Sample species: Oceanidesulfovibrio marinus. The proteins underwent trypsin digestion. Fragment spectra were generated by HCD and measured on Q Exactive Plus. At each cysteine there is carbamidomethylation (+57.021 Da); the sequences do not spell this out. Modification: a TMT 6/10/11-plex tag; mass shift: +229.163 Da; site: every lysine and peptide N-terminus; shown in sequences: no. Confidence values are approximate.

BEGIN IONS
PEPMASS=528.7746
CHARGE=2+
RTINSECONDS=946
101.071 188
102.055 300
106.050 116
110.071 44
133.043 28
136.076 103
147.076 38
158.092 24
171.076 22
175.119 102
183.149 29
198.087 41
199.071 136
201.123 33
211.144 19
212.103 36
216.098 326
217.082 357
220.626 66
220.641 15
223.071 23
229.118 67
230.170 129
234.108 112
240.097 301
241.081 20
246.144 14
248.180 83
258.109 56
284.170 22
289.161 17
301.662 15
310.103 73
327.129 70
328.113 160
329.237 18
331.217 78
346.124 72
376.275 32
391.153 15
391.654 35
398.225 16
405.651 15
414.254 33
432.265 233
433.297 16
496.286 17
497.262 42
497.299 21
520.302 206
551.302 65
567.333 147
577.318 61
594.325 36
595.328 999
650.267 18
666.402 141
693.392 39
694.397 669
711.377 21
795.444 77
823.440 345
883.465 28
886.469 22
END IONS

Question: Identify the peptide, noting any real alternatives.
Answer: TTYVEQS (confident, 99%)

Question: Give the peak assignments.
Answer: y1 (106.050), y2 (234.108), b1 (331.217), b2 (432.265), b3 (595.328), b4 (694.397), b5 (823.440), y2-H2O (216.098), y2-NH3 (217.082), y3-NH3 (346.124), b2-H2O (414.254), b3-H2O (577.318), a3 (567.333), a4 (666.402), a5 (795.444), int. VE-CO (201.123), int. VE (229.118), int. EQ-H2O (240.097), int. EQ (258.109), imm(Q) (101.071), imm(E) (102.055), imm(Y) (136.076), intact tag (230.170)

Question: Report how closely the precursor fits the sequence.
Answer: Calc. m/z 528.7742, error +0.8 ppm.

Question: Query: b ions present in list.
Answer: b1, b2, b3, b4 and b5.